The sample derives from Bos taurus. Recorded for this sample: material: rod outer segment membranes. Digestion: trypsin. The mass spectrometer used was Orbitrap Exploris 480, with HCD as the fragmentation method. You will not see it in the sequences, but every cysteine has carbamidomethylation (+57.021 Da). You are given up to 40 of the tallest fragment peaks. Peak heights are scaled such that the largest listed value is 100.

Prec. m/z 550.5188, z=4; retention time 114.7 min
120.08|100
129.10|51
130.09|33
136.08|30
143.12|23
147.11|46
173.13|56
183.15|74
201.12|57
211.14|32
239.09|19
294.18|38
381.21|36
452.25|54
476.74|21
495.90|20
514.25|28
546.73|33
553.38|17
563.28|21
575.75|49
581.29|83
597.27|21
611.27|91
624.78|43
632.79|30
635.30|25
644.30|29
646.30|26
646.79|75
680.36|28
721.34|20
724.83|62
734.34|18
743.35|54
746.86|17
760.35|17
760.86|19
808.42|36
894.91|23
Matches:
* LSPITSDPTEAAAVGAVEASFK with a calcium ion in place of two protons (+37.947 Da) (unlocalised) | good
Assigned peaks:
120.08|100 "F immonium"
129.10|51 "y1-18"
130.09|33 "y1-17"
136.08|30 "unassigned"
143.12|23 "unassigned"
147.11|46 "y1"
173.13|56 "a2"
183.15|74 "internal PI-28"
201.12|57 "b2"
211.14|32 "internal PI"
239.09|19 "unassigned"
294.18|38 "y2"
381.21|36 "y3"
452.25|54 "y4"
476.74|21 "unassigned"
495.90|20 "unassigned"
514.25|28 "internal PITSD"
546.73|33 "unassigned"
553.38|17 "unassigned"
563.28|21 "y5-18"
575.75|49 "unassigned"
581.29|83 "y5"
597.27|21 "unassigned"
611.27|91 "unassigned"
624.78|43 "unassigned"
632.79|30 "unassigned"
635.30|25 "y13-18^2"
644.30|29 "y13^2"
646.30|26 "unassigned"
646.79|75 "unassigned"
680.36|28 "y6"
721.34|20 "unassigned"
724.83|62 "unassigned"
734.34|18 "y15-18^2"
743.35|54 "y15^2"
746.86|17 "unassigned"
760.35|17 "unassigned"
760.86|19 "unassigned"
808.42|36 "y8"
894.91|23 "y18^2"